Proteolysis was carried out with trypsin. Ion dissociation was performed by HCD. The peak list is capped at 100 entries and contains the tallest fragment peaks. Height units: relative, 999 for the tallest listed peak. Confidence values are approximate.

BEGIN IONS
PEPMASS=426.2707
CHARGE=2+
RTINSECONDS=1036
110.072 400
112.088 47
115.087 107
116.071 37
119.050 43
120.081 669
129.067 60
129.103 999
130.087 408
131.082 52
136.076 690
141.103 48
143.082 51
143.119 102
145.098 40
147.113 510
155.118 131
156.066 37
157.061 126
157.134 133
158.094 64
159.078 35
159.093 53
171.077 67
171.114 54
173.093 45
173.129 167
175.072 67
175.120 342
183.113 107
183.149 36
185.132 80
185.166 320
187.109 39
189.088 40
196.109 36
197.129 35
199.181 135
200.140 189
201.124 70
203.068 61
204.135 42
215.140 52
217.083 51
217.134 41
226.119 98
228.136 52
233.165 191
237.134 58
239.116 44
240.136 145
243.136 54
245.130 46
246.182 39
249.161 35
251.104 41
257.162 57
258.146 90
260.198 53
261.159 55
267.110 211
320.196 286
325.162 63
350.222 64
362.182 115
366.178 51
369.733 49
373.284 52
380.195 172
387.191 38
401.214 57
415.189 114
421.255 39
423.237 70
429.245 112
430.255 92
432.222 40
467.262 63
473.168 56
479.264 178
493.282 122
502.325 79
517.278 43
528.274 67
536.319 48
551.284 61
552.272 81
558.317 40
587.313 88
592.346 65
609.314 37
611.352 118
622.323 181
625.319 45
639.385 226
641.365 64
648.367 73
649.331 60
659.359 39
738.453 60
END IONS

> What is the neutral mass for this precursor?
Subtract 1.00728 from the m/z and multiply the result by 2: 850.527 Da.

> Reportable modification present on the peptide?
The answer is no.

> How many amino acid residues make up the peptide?
A total of 7 residues.

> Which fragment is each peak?
147.11  y1+
260.20  y2+
373.28  y3+
502.33  y4+
639.39  y5+
320.20  y5++
738.45  y6+
369.73  y6++
350.22  b3+
479.26  b4+
240.14  b4++
592.35  b5+
129.10  y1-H2O+
130.09  y1-NH3+
185.17  a2+
362.18  int(HEI-H2O)
366.18  int(VHE)
380.20  int(HEI)
493.28  int(HEIL)
110.07  imm H

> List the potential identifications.
1. LVHEILK [high, 98%]

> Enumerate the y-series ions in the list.
y1, y2, y3, y4, y5 and y6.

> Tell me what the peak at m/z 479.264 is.
m/z 479.264: b4+, the first 4 residues (LVHE), charge 1+.